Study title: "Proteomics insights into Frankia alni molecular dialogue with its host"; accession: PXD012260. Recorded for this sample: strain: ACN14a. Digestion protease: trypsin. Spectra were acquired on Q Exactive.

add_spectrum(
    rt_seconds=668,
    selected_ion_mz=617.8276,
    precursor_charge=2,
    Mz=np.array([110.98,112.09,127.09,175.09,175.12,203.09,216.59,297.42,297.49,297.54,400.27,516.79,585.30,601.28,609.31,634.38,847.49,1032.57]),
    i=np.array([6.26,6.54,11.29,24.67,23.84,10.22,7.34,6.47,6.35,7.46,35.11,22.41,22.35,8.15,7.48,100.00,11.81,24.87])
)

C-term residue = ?
That is arginine (R).

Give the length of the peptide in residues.
11 residues long.

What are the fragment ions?
175.12 (y1); 400.27 (y3); 634.38 (y5); 847.49 (y7); 1032.57 (y9); 516.79 (y9++); 203.09 (b2); 601.28 (b6); 175.09 (a2); 112.09 (imm. R-NH3)

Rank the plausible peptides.
AMGQNVPHPKR (confidence 99%)